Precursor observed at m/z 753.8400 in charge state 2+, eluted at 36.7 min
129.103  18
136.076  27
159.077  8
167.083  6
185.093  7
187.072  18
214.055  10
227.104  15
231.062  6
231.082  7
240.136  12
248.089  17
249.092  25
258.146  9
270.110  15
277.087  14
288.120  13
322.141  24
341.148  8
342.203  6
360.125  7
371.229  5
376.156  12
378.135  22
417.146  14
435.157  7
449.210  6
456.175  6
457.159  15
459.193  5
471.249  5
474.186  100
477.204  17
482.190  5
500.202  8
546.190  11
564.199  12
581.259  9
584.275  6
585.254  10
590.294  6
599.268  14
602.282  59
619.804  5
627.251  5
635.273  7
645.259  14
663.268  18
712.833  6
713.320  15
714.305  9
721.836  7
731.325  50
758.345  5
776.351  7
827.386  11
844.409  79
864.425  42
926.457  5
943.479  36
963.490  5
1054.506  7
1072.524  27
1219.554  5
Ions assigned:
474.186  y(4)
844.409  y(7)
602.282  y(5)
731.325  y(6)
943.479  y(8)
1072.524  y(9)
249.092  int. TM(ox)
378.135  int. ETM(ox)
187.072  b(2)
663.268  b(6)
477.204  int. TM(ox)EV
248.089  y(2)
227.104  int. PE
457.159  y(4)-17
713.320  y(6)-18
270.110  b(3)-18
417.146  b(4)-18
599.268  b(6)-64
645.259  b(6)-18
277.087  int. M(ox)E
288.120  b(3)
564.199  b(5)
240.136  int. EK-18
376.156  int. M(ox)EV
827.386  y(7)-17
546.190  b(5)-18
585.254  y(5)-17
258.146  int. EK
714.305  y(6)-17
341.148  int. PEN
159.077  a(2)
500.202  b(5)-64
721.836  parent-64^2
231.082  int. TM(ox)-18
360.125  int. ETM(ox)-18
776.351  b(7)
435.157  b(4)
635.273  a(6)
1054.506  y(9)-18
584.275  y(5)-18
231.062  y(2)-17
342.203  int. EVI
456.175  y(4)-18
758.345  b(7)-18
926.457  y(8)-17
471.249  int. EVIE
1219.554  y(10)
371.229  int. IEK
Suggested sequence: GETM(ox)EVIEKPEND
ID confidence: almost certain, 99%
Formula: C61H99N15O27S | Mass error: +6.6 ppm | Matched intensity: 81% | Protein: Cytoplasmic protein NCK2 (NCK2, O43639) | Position in protein: 219-231 | Species: Homo sapiens | Order not fixed by the main ion series: G1-E2, P10-E11, N12-D13

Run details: Biological source: Homo sapiens. For these spectra the fragmentation method was HCD.